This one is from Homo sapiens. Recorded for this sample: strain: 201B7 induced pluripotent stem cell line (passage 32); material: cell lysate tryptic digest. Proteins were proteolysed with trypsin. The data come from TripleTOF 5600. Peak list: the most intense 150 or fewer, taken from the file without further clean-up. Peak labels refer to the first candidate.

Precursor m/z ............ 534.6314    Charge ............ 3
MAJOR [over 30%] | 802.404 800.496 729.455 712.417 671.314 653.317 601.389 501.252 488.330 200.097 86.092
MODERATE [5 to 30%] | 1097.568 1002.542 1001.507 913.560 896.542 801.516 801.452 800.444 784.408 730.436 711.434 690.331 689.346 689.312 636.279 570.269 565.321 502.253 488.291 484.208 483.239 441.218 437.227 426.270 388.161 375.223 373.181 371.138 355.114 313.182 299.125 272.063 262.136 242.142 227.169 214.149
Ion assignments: 262.14 (y2 +DK) | 375.22 (y3 +L) | 601.39 (y5 +LL) | 729.46 (y6 +Q) | 800.50 (y7 +A) | 913.56 (y8 +L) | 388.16 (b3 +QC(cam)V) | 501.25 (b4 +L) | 802.40 (b7 +STL) | 1001.51 (b9 +AQ) | 711.43 (y6-18) | 712.42 (y6-17) | 896.54 (y8-17) | 371.14 (b3-17) | 483.24 (b4-18) | 570.27 (b5-18) | 671.31 (b6-18) | 784.41 (b7-18) | 1097.57 (b10-17) | 801.45 (precursor^2+) | 426.27 (internal-LAQL) | 502.25 (b4 13C)
Suggested sequence: QC(cam)VLSTLAQLLLDK, high
Formula: C70H124N18O22S; Calculated mass: 1600.8858 Da; Error: -8.4 ppm; Intensity explained: 56%; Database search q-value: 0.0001; Protein's organism: Homo sapiens; Order taken from the database: Q1-V3, S5-T6, D13-K14